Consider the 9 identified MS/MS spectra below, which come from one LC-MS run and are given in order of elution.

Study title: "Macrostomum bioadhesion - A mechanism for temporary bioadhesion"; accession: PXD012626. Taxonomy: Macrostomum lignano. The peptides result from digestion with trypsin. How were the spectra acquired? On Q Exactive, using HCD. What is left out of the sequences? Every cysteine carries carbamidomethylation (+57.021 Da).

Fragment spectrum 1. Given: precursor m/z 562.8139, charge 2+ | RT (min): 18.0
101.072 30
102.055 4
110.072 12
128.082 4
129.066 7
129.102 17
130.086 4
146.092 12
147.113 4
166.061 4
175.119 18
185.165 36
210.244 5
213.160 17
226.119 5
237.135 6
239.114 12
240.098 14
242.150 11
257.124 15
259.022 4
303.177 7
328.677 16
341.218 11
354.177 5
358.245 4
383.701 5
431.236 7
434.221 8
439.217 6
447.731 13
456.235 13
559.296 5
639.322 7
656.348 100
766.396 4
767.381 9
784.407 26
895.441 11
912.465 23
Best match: VLQQPQQQR [0.99]
Theoretical neutral mass: 1123.6098 Da | Mass error: +3.1 ppm
Identified fragments:
- 175.119: y1
- 303.177: y2
- 431.236: y3
- 559.296: y4
- 656.348: y5
- 328.677: y5^2+
- 784.407: y6
- 912.465: y7
- 213.160: b2
- 341.218: b3
- 639.322: y5-NH3
- 767.381: y6-NH3
- 895.441: y7-NH3
- 185.165: a2
- 226.119: int QP
- 242.150: int LQ
- 257.124: int QQ
- 354.177: int QQP
- 101.072: Q immonium

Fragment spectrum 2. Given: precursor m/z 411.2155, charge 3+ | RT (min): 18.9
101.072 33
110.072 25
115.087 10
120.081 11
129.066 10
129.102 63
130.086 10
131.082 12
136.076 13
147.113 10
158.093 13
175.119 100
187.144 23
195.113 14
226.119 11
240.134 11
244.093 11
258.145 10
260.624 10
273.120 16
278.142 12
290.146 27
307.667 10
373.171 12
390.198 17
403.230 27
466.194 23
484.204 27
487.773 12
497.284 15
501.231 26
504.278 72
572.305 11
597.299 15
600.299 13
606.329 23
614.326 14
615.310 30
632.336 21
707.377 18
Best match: KEDQVQTIDR [0.99]
Theoretical neutral mass: 1230.6204 Da | Mass error: +3.4 ppm
Identified fragments:
- 175.119: y1
- 290.146: y2
- 403.230: y3
- 504.278: y4
- 632.336: y5
- 258.145: b2
- 373.171: b3
- 501.231: b4
- 600.299: b5
- 158.093: y1-NH3
- 273.120: y2-NH3
- 614.326: y5-H2O
- 615.310: y5-NH3
- 307.667: y5-H2O^2+
- 240.134: b2-H2O
- 484.204: b4-NH3
- 572.305: a5
- 244.093: int DQ
- 101.072: Q immonium

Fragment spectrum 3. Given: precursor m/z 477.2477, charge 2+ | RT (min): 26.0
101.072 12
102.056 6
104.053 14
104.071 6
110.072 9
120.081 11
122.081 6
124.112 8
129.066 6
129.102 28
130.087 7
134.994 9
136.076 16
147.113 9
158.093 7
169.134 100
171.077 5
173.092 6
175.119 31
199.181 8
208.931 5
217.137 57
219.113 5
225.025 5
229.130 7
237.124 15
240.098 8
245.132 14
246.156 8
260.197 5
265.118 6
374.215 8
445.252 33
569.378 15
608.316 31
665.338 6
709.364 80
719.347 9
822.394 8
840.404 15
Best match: LMTYAQAR [0.99]
Theoretical neutral mass: 952.4800 Da | Mass error: +0.8 ppm
Identified fragments:
- 175.119: y1
- 246.156: y2
- 374.215: y3
- 445.252: y4
- 608.316: y5
- 709.364: y6
- 840.404: y7
- 245.132: b2
- 158.093: y1-NH3
- 229.130: y2-NH3
- 822.394: y7-H2O
- 217.137: a2
- 237.124: int TY-CO
- 265.118: int TY
- 101.072: Q immonium
- 104.053: M immonium
- 136.076: Y immonium

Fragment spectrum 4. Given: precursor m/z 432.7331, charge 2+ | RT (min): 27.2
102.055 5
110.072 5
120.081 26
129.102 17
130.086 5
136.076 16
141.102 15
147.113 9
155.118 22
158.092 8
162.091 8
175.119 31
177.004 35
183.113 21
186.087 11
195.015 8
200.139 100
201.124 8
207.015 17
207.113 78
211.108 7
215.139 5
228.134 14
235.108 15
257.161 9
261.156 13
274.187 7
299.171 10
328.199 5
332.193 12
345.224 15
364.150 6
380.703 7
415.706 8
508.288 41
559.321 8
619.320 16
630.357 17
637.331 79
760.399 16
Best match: NIEYAVR [0.99]
Theoretical neutral mass: 863.4501 Da | Mass error: +1.8 ppm
Identified fragments:
- 175.119: y1
- 274.187: y2
- 345.224: y3
- 508.288: y4
- 637.331: y5
- 228.134: b2
- 158.092: y1-NH3
- 257.161: y2-NH3
- 328.199: y3-NH3
- 619.320: y5-H2O
- 211.108: b2-NH3
- 200.139: a2
- 207.113: int YA-CO
- 235.108: int YA
- 364.150: int EYA
- 102.055: E immonium
- 136.076: Y immonium

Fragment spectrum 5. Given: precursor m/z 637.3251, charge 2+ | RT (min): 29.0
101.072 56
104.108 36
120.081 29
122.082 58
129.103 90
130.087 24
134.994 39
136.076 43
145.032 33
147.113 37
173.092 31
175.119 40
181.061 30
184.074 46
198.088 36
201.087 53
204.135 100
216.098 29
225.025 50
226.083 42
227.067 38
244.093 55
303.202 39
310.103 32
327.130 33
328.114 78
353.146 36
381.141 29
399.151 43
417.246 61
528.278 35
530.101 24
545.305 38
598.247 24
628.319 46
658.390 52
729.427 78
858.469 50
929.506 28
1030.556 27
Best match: QDTAEALQNVGK [0.99]
Theoretical neutral mass: 1272.6310 Da | Mass error: +3.7 ppm
Identified fragments:
- 147.113: y1
- 204.135: y2
- 303.202: y3
- 417.246: y4
- 545.305: y5
- 658.390: y6
- 729.427: y7
- 858.469: y8
- 929.506: y9
- 1030.556: y10
- 244.093: b2
- 129.103: y1-H2O
- 130.087: y1-NH3
- 528.278: y5-NH3
- 226.083: b2-H2O
- 227.067: b2-NH3
- 327.130: b3-H2O
- 328.114: b3-NH3
- 399.151: b4-NH3
- 598.247: b6-H2O
- 101.072: a1
- 216.098: a2
- 628.319: p-H2O^2+
- 173.092: int TA
- 201.087: int AE

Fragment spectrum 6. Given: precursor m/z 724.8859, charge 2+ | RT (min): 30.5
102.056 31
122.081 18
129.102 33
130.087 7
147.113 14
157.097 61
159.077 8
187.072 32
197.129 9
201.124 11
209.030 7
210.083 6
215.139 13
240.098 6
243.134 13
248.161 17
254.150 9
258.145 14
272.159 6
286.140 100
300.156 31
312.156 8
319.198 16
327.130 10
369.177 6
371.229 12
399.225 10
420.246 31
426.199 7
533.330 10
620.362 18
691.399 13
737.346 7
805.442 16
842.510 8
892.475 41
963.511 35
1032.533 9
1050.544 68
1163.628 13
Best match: VGELSASNASLTATK [0.99]
Theoretical neutral mass: 1447.7518 Da | Mass error: +3.7 ppm
Identified fragments:
- 147.113: y1
- 248.161: y2
- 319.198: y3
- 420.246: y4
- 533.330: y5
- 620.362: y6
- 691.399: y7
- 805.442: y8
- 892.475: y9
- 963.511: y10
- 1050.544: y11
- 1163.628: y12
- 157.097: b2
- 286.140: b3
- 399.225: b4
- 130.087: y1-NH3
- 1032.533: y11-H2O
- 129.102: a2
- 258.145: a3
- 371.229: a4
- 159.077: int SA
- 187.072: int GE
- 197.129: int LT-H2O
- 201.124: int LS
- 215.139: int LT
- 243.134: int EL
- 254.150: int LSA-H2O
- 272.159: int LSA
- 300.156: int GEL
- 102.056: E immonium

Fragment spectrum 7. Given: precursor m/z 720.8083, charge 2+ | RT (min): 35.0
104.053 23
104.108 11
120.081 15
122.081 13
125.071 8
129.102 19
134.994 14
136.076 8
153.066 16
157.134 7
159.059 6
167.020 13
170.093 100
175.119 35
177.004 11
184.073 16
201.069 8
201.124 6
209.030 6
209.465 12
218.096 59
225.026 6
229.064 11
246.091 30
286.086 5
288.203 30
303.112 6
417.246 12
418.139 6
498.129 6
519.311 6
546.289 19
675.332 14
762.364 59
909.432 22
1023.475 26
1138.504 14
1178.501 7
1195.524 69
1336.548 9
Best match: NMGDNFSEEEIR [0.99]
Theoretical neutral mass: 1439.5987 Da | Mass error: +2.3 ppm
Identified fragments:
- 175.119: y1
- 288.203: y2
- 417.246: y3
- 546.289: y4
- 675.332: y5
- 762.364: y6
- 909.432: y7
- 1023.475: y8
- 1138.504: y9
- 1195.524: y10
- 246.091: b2
- 303.112: b3
- 418.139: b4
- 1178.501: y10-NH3
- 229.064: b2-NH3
- 286.086: b3-NH3
- 218.096: a2
- 104.053: M immonium
- 120.081: F immonium

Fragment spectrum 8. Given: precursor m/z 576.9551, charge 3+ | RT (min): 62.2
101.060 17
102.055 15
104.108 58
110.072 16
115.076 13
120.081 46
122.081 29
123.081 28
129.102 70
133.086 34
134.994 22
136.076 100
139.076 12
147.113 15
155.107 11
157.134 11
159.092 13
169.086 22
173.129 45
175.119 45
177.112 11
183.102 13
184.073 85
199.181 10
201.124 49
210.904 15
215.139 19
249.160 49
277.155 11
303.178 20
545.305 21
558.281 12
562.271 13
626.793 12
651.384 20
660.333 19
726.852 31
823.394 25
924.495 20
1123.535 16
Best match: IYSLEGDKYDLEQR [0.99]
Theoretical neutral mass: 1727.8366 Da | Mass error: +4.0 ppm
Identified fragments:
- 175.119: y1
- 303.178: y2
- 545.305: y4
- 660.333: y5
- 823.394: y6
- 1123.535: y9
- 562.271: y9^2+
- 626.793: y10^2+
- 726.852: y12^2+
- 277.155: b2
- 249.160: a2
- 102.055: E immonium
- 136.076: Y immonium

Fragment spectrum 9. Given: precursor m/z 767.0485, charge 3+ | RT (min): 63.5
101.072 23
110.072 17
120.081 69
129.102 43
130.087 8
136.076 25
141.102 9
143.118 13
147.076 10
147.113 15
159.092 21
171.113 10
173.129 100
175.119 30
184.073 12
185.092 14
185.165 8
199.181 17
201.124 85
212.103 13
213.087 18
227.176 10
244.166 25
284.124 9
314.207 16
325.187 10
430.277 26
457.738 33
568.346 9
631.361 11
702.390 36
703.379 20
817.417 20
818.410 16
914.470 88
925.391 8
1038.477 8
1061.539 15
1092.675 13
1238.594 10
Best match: TVIWGNHSNTQFPDASNGVVR [0.90]
Theoretical neutral mass: 2298.1141 Da | Mass error: +4.1 ppm
Identified fragments:
- 175.119: y1
- 430.277: y4
- 702.390: y7
- 817.417: y8
- 914.470: y9
- 457.738: y9^2+
- 1061.539: y10
- 201.124: b2
- 314.207: b3
- 1238.594: b11
- 173.129: a2
- 185.092: int PD-CO
- 213.087: int PD
- 284.124: int PDA
- 101.072: Q immonium
- 110.072: H immonium
- 120.081: F immonium
- 159.092: W immonium